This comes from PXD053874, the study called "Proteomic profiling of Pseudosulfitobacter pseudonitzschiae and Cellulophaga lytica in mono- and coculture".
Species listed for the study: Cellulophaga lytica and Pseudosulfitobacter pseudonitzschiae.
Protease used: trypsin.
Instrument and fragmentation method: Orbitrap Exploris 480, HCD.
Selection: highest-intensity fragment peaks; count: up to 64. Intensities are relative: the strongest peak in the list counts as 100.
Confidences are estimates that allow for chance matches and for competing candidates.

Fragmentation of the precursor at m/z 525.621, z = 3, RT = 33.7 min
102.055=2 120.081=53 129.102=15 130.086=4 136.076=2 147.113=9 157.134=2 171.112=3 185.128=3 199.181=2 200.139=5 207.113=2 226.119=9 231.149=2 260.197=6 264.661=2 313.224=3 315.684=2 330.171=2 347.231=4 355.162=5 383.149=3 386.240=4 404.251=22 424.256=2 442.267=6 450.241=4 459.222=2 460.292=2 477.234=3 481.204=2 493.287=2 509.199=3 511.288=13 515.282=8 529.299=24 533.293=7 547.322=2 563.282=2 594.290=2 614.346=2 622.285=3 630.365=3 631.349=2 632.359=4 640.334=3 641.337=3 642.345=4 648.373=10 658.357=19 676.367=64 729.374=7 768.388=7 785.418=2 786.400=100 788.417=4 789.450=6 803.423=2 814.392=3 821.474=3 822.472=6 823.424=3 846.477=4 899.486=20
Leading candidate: KALESFLGN[-17.0265]VEGSLK
Match confidence: fairly high
Modifications: ammonia loss on N9; Monoisotopic mass: 1573.8352 Da; Matched intensity: 84%; Bond coverage: 13 of 14; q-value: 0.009; Observed mass: 1573.841 Da; Order not shown by the fragments: K1-A2
Peak labels: y8 = 786.400; b6 = 676.367; immonium F = 120.081; b5 = 529.299; y4 = 404.251; y9 = 899.486; b6-H2O = 658.357; y1-H2O = 129.102; b5-H2O = 511.288; a6 = 648.373; y1 = 147.113; y5-H2O = 515.282; y8-H2O = 768.388; y5 = 533.293; y7 = 729.374; b7 = 789.450; y2 = 260.197; b4 = 442.267; b2 = 200.139; b8 = 846.477; y1-NH3 = 130.086; y4-H2O = 386.240; y9(2+) = 450.241; y3 = 347.231; y6 = 632.359; int(LESF) = 477.234; b3 = 313.224; int(AL) = 185.128; int(LG) = 171.112; int(AL-CO) = 157.134; b4-H2O = 424.256; immonium E = 102.055; y6-H2O = 614.346; b6-NH3(2+) = 330.171